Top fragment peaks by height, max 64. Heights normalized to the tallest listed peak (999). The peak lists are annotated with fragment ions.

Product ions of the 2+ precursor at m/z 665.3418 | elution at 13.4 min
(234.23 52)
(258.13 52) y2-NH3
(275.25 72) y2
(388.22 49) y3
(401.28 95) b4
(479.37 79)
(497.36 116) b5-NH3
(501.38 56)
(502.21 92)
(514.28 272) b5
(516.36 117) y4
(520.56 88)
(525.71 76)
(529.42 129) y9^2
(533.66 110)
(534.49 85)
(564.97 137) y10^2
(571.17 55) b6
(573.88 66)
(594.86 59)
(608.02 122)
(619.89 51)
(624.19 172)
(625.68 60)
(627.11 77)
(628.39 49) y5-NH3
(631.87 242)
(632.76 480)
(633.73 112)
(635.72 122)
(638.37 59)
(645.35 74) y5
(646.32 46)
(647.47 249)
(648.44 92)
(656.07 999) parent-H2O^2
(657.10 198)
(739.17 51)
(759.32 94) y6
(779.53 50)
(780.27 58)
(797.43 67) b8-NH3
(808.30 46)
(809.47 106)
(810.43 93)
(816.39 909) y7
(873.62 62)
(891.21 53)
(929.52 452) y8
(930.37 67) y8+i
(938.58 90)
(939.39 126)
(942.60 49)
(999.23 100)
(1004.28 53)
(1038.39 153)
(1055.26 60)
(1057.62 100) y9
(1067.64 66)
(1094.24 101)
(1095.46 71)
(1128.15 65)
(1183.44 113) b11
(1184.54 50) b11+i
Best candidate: SNAQIGNEQIQK, high
PTMs: none
Calculated monoisotopic mass: 1328.6684 Da
Precursor mass error: +0.5 ppm
Explained intensity: 49%
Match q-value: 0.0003
Observed mass: 1328.669 Da
Residues whose order the peaks leave open: S1-N2

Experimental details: Species listed for the study: Acetobacterium wieringae and Anaerotignum neopropionicum DSM 3847. The study asks how a synthetic co-culture of the carboxydotrophic acetogen Acetobacterium wieringae strain JM and the propionigenic Anaerotignum neopropionicum converts carbon monoxide into propionate. Co-cultures grown on CO with acetate were sampled for proteomics at the acetogenic phase (day 4) and at later propionigenic phases (days 11 and 15); gel lanes were cut into slices and measured separately. Experimental condition: strain: Acetobacterium wieringae strain JM + Anaerotignum neopropionicum DSM 3847; material: cell pellet; treatment: carbon monoxide with 20 mM acetate; medium: basal medium with 1 mM formate, 0.1 g/L yeast extract, 20 mM acetate, CO/N2/CO2 (50:30:20) headspace; time: day 4; extract: SDS lysate, in-gel trypsin digest; fraction: gel slice 1. enzyme=trypsin. Fragmentation was carried out by CID, with LTQ Orbitrap as the instrument. Fragment m/z values are accurate only to about 0.5.